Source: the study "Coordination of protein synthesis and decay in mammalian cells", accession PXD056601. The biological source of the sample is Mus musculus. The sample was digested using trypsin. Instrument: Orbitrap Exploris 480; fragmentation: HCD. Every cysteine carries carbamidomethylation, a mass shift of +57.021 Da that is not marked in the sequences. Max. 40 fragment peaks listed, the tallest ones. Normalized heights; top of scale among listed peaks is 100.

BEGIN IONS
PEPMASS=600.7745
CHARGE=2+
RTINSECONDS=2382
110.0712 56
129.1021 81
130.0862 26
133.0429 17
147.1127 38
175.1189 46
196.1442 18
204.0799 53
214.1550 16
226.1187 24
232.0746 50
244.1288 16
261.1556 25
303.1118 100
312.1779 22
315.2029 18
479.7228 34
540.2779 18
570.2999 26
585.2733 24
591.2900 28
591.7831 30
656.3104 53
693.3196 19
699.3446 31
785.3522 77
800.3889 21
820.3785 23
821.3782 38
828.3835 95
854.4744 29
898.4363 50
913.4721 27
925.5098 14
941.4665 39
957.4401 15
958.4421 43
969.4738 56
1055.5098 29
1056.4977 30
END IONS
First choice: CAALEASGEHR 0.99
Error: -0.7 ppm | Organism: Mus musculus | Observed mass: 1199.534 Da | Residues whose order the peaks leave open: C1-A2, S7-E9
Peaks accounted for: 303.11 -> b3, 785.35 -> y7, 969.47 -> y9, 110.07 -> imm(H), 204.08 -> a2, 656.31 -> y6, 232.07 -> b2, 898.44 -> y8, 175.12 -> y1, 585.27 -> y5, 312.18 -> y2, 133.04 -> a1